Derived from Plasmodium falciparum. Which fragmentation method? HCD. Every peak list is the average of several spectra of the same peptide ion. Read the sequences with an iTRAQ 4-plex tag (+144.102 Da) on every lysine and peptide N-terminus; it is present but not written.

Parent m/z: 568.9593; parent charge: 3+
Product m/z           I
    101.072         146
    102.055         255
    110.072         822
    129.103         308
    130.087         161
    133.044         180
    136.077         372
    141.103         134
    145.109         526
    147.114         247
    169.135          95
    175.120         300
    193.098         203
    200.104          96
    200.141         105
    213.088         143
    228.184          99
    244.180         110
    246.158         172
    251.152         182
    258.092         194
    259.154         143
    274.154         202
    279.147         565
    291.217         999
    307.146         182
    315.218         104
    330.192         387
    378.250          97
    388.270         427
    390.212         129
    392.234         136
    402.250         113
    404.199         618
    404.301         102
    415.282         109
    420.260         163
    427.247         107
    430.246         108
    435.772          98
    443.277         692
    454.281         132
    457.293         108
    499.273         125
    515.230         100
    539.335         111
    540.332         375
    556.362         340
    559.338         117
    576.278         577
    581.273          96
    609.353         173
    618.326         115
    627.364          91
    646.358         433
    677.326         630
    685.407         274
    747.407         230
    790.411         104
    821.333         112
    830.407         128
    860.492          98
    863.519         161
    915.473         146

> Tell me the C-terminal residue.
Arginine (R)

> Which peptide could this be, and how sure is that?
NAPISSSNLTGENTR
Probability: 99%

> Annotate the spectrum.
175.120 (y1); 390.212 (y3); 576.278 (y5); 677.326 (y6); 790.411 (y7); 259.154 (b1); 330.192 (b2); 427.247 (b3); 540.332 (b4); 627.364 (b5); 915.473 (b8); 609.353 (b5-H2O); 102.055 (immonium E); 145.109 (intact tag)

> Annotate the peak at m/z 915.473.
You are looking at b8 at m/z 915.473, which corresponds to the first 8 residues (NAPISSSN), charge 1+.

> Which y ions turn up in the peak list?
y1, y3, y5, y6 and y7.

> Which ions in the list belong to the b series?
b1, b2, b3, b4, b5 and b8.